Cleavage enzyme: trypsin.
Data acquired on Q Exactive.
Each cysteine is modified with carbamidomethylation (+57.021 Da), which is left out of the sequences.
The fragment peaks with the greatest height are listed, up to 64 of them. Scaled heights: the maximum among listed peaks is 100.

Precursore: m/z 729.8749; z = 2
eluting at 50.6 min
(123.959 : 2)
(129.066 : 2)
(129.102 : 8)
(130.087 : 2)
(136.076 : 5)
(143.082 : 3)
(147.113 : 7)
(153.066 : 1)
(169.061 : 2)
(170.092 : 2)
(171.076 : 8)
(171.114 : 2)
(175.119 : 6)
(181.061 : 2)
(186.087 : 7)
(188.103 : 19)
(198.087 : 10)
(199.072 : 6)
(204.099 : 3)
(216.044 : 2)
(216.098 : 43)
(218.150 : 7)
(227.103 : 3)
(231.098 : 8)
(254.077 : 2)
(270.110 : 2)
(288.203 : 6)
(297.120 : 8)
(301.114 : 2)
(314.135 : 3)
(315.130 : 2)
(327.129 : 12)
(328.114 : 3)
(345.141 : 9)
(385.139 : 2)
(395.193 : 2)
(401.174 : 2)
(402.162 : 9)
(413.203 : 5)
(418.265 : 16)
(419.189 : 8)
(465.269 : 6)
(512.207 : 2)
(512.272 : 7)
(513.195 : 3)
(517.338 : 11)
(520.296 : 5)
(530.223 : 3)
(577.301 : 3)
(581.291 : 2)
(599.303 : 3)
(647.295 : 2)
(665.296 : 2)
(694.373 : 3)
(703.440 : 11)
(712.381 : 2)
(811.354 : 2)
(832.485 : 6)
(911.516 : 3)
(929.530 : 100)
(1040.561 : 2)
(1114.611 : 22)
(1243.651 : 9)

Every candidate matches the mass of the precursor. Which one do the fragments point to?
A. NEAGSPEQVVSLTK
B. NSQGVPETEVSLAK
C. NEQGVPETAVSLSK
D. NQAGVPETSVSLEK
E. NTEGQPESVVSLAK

Choice E, NTEGQPESVVSLAK.

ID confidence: firm
Labelled peaks: 147.113: y1, 218.150: y2, 418.265: y4, 517.338: y5, 703.440: y7, 832.485: y8, 929.530: y9, 465.269: y9^2, 1114.611: y11, 1243.651: y12, 216.098: b2, 345.141: b3, 402.162: b4, 530.223: b5, 129.102: y1-H2O, 130.087: y1-NH3, 911.516: y9-H2O, 1040.561: y10-NH3, 520.296: y10-H2O^2, 198.087: b2-H2O, 199.072: b2-NH3, 327.129: b3-H2O, 328.114: b3-NH3, 385.139: b4-NH3, 512.207: b5-H2O, 513.195: b5-NH3, 188.103: a2, 186.087: int(GQ), 227.103: int(PE), 231.098: int(TE), 297.120: int(EGQ-H2O), 314.135: int(PES), 315.130: int(EGQ), 413.203: int(PESV), 512.272: int(PESVV), 599.303: int(PESVVS)